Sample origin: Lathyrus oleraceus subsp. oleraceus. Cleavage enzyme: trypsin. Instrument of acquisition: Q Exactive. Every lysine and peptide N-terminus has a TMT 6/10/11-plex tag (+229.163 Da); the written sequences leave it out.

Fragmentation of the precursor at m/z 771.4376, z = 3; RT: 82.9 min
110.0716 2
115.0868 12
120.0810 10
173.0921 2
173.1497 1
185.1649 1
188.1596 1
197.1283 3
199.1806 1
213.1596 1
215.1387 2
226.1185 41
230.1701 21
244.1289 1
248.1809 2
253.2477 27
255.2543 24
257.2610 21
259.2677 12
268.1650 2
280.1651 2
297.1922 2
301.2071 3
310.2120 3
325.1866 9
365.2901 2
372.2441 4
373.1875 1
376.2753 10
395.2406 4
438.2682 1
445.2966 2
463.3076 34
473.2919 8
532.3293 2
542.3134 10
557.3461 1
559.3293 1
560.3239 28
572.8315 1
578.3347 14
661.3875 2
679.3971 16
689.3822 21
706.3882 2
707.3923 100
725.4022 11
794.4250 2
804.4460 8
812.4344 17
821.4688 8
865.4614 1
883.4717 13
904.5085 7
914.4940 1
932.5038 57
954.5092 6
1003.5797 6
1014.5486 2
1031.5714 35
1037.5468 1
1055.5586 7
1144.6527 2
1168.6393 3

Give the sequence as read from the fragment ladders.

Charge 3+ and m/z 771.4376 put the neutral mass of the precursor at 2311.291 Da.

In the y series, reading runs from the C-terminus and begins at water plus a proton (19.018):
y1 376.2753: +357.2575 = K(+229.16)
y2 463.3076: +87.0323 = S
y3 578.3347: +115.0271 = D
y4 725.4022: +147.0675 = F
y5 812.4344: +87.0322 = S
y6 883.4717: +71.0373 = A
y7 954.5092: +71.0375 = A
y8 1055.5586: +101.0494 = T
y9 1168.6393: +113.0807 = L/I
Gap from the last y ion to MH+: 1143.66 = a stretch that the mass alone does not identify

b series, N-terminal residue first, counted from a proton (1.007):
b1 301.2071: +300.1998 = A with the terminal +229.16
b2 372.2441: +71.0370 = A
b3 473.2919: +101.0478 = T
b4 560.3239: +87.0320 = S
b5 707.3923: +147.0684 = F
b6 804.4460: +97.0537 = P
b7 932.5038: +128.0578 = Q
b8 1031.5714: +99.0676 = V
b9 1144.6527: +113.0813 = L/I

Assigned peptide AATSFPQVILTAASFDSK, theoretical mass 2311.283 Da. These steps cannot tell L from I.

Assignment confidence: near certain
Ion assignments:
* 120.0810 = Imm-F
* 173.0921 = internal AT
* 185.1649 = internal VI-CO
* 197.1283 = internal LT-H2O
* 213.1596 = internal VI
* 215.1387 = internal LT
* 226.1185 = internal PQ
* 230.1701 = cleaved tag
* 244.1289 = internal TAA
* 301.2071 = b1
* 325.1866 = internal PQV
* 372.2441 = b2
* 373.1875 = internal FPQ
* 376.2753 = y1
* 438.2682 = internal PQVI
* 445.2966 = a3
* 463.3076 = y2
* 473.2919 = b3
* 532.3293 = a4
* 542.3134 = b4-H2O
* 560.3239 = b4
* 578.3347 = y3
* 679.3971 = a5
* 689.3822 = b5-H2O
* 707.3923 = b5
* 725.4022 = y4
* 794.4250 = y5-H2O
* 804.4460 = b6
* 812.4344 = y5
* 865.4614 = y6-H2O
* 883.4717 = y6
* 904.5085 = a7
* 914.4940 = b7-H2O
* 932.5038 = b7
* 954.5092 = y7
* 1003.5797 = a8
* 1014.5486 = b8-NH3
* 1031.5714 = b8
* 1037.5468 = y8-H2O
* 1055.5586 = y8
* 1144.6527 = b9
* 1168.6393 = y9